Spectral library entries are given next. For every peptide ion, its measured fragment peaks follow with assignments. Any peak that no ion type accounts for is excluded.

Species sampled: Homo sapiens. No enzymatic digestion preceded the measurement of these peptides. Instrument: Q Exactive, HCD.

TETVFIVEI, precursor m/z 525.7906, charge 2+
84.0447	15	imm. E-H2O
86.0967	83	imm. L/I
102.0550	43	imm. E
120.0805	5	imm. F
132.1016	71	y1
201.1228	15	TV internal
203.1019	12	a2
229.1176	33	VE internal
231.0966	14	b2
243.1332	100	y2-H2O
247.1435	5	VF internal
314.1334	14	b3-H2O
330.1798	5	TVF-H2O internal
332.1439	10	b3
342.2009	4	y3-H2O
348.1905	11	TVF internal
413.2018	19	b4-H2O
431.2132	11	b4
461.2751	9	TVFI internal
550.2855	5	a5
560.2695	21	b5-H2O
578.2805	18	b5
673.3529	22	b6-H2O
691.3635	13	b6
772.4205	5	b7-H2O
Confidence in the match: 99%

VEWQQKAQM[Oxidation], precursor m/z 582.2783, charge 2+
84.0450	33	imm. E-H2O
84.0815	47	imm. K-NH3
101.0715	29	imm. Q
102.0552	30	imm. E
159.0916	96	imm. W
166.0533	100	y1
201.1237	100	a2
229.1181	91	b2
459.7107	26	y7-NH3++
468.2220	26	y7++
493.2411	26	y4
621.3038	52	y5
732.3297	37	y6-NH3
749.3608	27	y6
935.4371	39	y7
Confidence in the match: 99%